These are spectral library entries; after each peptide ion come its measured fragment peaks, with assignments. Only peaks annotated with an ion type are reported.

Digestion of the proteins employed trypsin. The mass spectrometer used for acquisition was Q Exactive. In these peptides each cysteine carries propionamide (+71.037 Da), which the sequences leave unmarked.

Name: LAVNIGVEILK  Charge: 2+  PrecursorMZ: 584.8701
129.103|0.31 <y1-18>
130.087|0.18 <y1-17>
147.113|0.32 <y1>
157.134|0.68 <a2>
185.129|1.00 <b2>
260.197|0.25 <y2>
284.196|0.13 <b3>
285.156|0.20 <internal AVN>
286.138|0.23 <internal GVE>
373.280|0.15 <y3>
398.241|0.13 <b4>
399.226|0.25 <internal IGVE>
484.317|0.10 <y4-18>
502.324|0.17 <y4>
601.394|0.11 <y5>
658.415|0.80 <y6>
771.499|0.35 <y7>
868.520|0.11 <y8-17>
885.542|0.53 <y8>
984.612|0.29 <y9>
1055.653|0.13 <y10>
How sure: 99%

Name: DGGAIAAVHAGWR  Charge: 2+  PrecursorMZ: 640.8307
110.072|0.32 <imm H>
159.091|0.19 <imm W>
173.056|0.11 <b2>
175.119|0.34 <y1>
230.077|0.74 <b3>
273.120|0.17 <a4>
301.113|0.77 <b4>
390.198|0.12 <y7-17^2+>
418.223|0.10 <y3>
434.234|0.14 <y8^2+>
489.258|0.20 <y4>
490.775|0.10 <y9^2+>
626.315|0.46 <y5>
725.383|0.35 <y6>
796.422|0.60 <y7>
867.460|1.00 <y8>
980.544|0.28 <y9>
How sure: 99%

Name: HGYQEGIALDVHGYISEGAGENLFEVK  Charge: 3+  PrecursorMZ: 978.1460
101.072|0.12 <imm Q>
110.072|1.00 <imm H>
120.081|0.34 <imm F>
129.102|0.51 <y1-18>
130.087|0.11 <y1-17>
136.076|0.23 <imm Y>
147.113|0.26 <y1>
195.088|0.44 <b2>
201.124|0.13 <internal IS>
228.134|0.13 <internal NL>
246.182|0.19 <y2>
300.157|0.15 <internal EGI>
358.152|0.19 <b3>
486.212|0.12 <b4>
522.292|0.10 <y4>
615.261|0.11 <b5>
660.823|0.14 <b12^2+>
689.331|0.30 <b13^2+>
770.862|0.20 <b14^2+>
785.364|0.14 <b7>
827.411|0.15 <b15^2+>
856.393|0.13 <b8>
875.424|0.14 <y16^2+>
969.483|0.16 <b9>
1063.537|0.15 <y10>
1084.511|0.33 <b10>
1149.520|0.14 <b22^2+>
1183.574|0.25 <b11>
1279.615|0.31 <y12>
1392.693|0.12 <y13>
1612.792|0.16 <y15>
How sure: 99%

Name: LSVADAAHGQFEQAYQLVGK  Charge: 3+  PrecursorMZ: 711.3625
101.072|0.42 <imm Q>
110.072|0.54 <imm H>
120.081|0.54 <imm F>
129.103|0.45 <y1-18>
130.086|0.21 <y1-17>
136.076|0.82 <imm Y>
147.113|0.36 <y1>
173.129|0.90 <a2>
183.113|0.24 <b2-18>
187.108|0.31 <y2-17>
201.124|1.00 <b2>
204.135|0.92 <y2>
258.109|0.19 <internal ADA>
282.182|0.42 <b3-18>
303.204|0.63 <y3>
363.166|0.19 <internal QAY>
416.287|0.37 <y4>
707.409|0.24 <y6>
752.879|0.35 <y13^2+>
778.445|0.26 <y7>
881.431|0.20 <y16^2+>
916.946|0.29 <y17^2+>
917.452|0.46 <y17^2+ 13C>
966.477|0.21 <y18^2+>
966.982|0.29 <y18^2+ 13C>
1010.006|0.24 <y19^2+>
1367.697|0.30 <y12>
How sure: 99%

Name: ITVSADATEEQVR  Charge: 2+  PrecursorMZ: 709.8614
101.072|0.08 <imm Q>
159.077|0.07 <internal SA>
159.113|0.05 <internal VS-28>
169.098|0.05 <internal VS-18>
173.129|0.29 <internal TV-28>
175.119|0.27 <y1>
183.113|0.10 <internal TV-18>
187.108|0.12 <internal VS>
187.144|0.32 <a2>
197.129|0.53 <b2-18>
201.124|0.20 <internal TV>
215.139|0.34 <b2>
231.098|0.05 <internal TE>
240.098|0.09 <internal EQ-18>
258.110|0.08 <internal EQ>
270.146|0.07 <internal TVS-18>
274.103|0.07 <internal SAD>
288.158|0.05 <internal TVS>
296.197|0.25 <b3-18>
359.158|0.04 <internal ADAT>
401.239|0.04 <b4>
402.246|0.10 <y3>
531.289|0.13 <y4>
660.332|0.16 <y5>
761.379|0.33 <y6>
832.418|0.44 <y7>
947.444|0.56 <y8>
1018.480|0.43 <y9>
1087.503|0.08 <y10-18>
1105.513|1.00 <y10>
1204.583|0.40 <y11>
How sure: 99%

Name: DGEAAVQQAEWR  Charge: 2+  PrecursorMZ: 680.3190
101.072|0.08 <imm Q>
102.055|0.25 <imm E>
143.082|0.06 <internal AA>
145.061|0.10 <a2>
159.093|0.09 <imm W>
173.056|0.30 <b2>
175.119|0.33 <y1>
187.072|0.18 <internal GE>
201.087|0.19 <internal EA>
228.134|0.09 <internal VQ>
258.108|0.24 <internal GEA>
274.104|0.09 <a3>
284.089|0.12 <b3-18>
302.099|0.59 <b3>
355.125|0.15 <b4-18>
361.199|0.42 <y2>
373.136|0.32 <b4>
416.179|0.07 <a5>
426.161|0.15 <b5-18>
444.173|0.33 <b5>
490.242|0.15 <y3>
543.244|0.06 <b6>
561.279|0.26 <y4>
671.330|0.09 <y5-18>
672.313|0.08 <y5-17>
689.338|0.38 <y5>
799.386|0.10 <y6-18>
800.372|0.20 <y6-17>
817.396|1.00 <y6>
916.465|0.85 <y7>
987.503|0.65 <y8>
1058.539|0.38 <y9>
How sure: 99%